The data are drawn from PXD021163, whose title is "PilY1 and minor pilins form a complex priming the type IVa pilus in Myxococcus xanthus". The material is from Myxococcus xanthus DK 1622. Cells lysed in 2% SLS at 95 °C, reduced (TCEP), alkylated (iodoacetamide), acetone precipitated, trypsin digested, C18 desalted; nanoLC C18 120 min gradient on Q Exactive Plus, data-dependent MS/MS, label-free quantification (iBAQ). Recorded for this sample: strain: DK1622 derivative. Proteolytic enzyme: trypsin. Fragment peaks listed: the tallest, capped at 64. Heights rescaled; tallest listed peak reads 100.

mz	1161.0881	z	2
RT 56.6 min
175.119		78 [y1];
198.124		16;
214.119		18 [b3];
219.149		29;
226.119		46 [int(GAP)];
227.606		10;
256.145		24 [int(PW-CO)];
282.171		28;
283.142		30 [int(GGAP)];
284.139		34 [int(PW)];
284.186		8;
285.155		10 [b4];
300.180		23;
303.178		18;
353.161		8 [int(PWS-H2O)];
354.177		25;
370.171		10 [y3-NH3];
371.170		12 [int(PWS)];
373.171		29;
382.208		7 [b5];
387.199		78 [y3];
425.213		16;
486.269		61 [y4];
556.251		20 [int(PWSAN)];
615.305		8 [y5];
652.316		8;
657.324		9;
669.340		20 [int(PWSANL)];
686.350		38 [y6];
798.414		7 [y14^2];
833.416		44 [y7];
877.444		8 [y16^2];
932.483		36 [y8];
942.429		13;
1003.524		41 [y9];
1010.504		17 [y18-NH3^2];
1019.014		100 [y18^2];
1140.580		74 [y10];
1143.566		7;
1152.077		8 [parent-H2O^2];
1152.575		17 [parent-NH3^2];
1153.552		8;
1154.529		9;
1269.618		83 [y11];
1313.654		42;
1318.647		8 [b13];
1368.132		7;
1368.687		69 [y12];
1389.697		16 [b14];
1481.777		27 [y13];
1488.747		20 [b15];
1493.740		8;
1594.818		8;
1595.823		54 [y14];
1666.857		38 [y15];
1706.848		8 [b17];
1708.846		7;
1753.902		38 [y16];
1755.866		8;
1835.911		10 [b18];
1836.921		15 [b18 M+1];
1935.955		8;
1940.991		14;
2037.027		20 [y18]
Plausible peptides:
#1 VGGAPWSANLVEHAVFAEVPDR, probability 0.99
Theoretical neutral mass: 2320.1600 Da
Precursor mass error: +0.7 ppm
Intensity explained: 78%
Backbone bonds with an ion: 18 of 21
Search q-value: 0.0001
Residues the ladder does not order: V1-G3, P20-D21